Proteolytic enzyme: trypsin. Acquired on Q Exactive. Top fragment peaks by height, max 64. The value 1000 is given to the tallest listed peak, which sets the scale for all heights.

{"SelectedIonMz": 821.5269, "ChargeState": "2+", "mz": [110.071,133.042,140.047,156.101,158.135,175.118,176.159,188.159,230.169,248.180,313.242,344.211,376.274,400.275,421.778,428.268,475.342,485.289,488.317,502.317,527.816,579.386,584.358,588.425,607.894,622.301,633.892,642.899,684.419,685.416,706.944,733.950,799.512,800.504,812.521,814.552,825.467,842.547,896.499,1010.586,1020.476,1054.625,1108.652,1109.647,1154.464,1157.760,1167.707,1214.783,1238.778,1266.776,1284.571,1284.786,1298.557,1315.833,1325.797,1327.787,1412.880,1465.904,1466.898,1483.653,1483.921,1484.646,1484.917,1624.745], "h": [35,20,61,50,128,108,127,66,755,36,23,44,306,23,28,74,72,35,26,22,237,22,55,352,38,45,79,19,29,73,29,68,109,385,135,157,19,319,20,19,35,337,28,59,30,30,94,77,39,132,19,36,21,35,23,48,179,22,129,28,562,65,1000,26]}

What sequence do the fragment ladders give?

Precursor m/z 821.5269 at 2+ works out to 1641.039 Da neutral mass.

y ladder from the C-terminus, baseline water + proton = 19.018:
y1 376.274: +357.256 = K(+229.16)
y2 475.342: +99.068 = V
y3 588.425: +113.083 = L/I
y5 800.504: +212.079 = tentatively D + P, order unknown
y6 1157.760: +357.256 = K(+229.16)
y7 1214.783: +57.023 = G
y8 1315.833: +101.050 = T
From the final y ion to the full peptide (MH+): 326.21 = P with the terminal +229.16

b series, N-terminal end first, starting from the mass of a proton (1.007):
b2 428.268: +427.261 = tentatively P + T, after taking off the terminal +229.16, order unknown
b3 485.289: +57.021 = G
b4 842.547: +357.258 = K(+229.16)
b6 1054.625: +212.078 = tentatively D + P, order unknown
b7 1167.707: +113.082 = L/I
b8 1266.776: +99.069 = V
Mass difference, last b ion to MH+ minus H2O: 357.26 = K(+229.16)

Result: [TMT6plex]-PTGK[TMT6plex][gap 212.078]LVK[TMT6plex], incomplete where a mass is shown. Read L as L or I.

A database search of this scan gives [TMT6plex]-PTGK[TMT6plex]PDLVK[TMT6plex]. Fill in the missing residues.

PD accounts for the 212.078 gap (calc. 212.080).
Total: 1641.043 Da calculated, 1641.039 Da from the precursor.

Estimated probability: 99%
Annotation:
376.274: y1
475.342: y2
588.425: y3
800.504: y5
1157.760: y6
579.386: y6++
1214.783: y7
607.894: y7++
1315.833: y8
428.268: b2
485.289: b3
842.547: b4
421.778: b4++
1054.625: b6
527.816: b6++
1167.707: b7
584.358: b7++
1266.776: b8
633.892: b8++
400.275: a2
814.552: a4
1238.778: a8
812.521: prec-H2O++
230.169: cleaved tag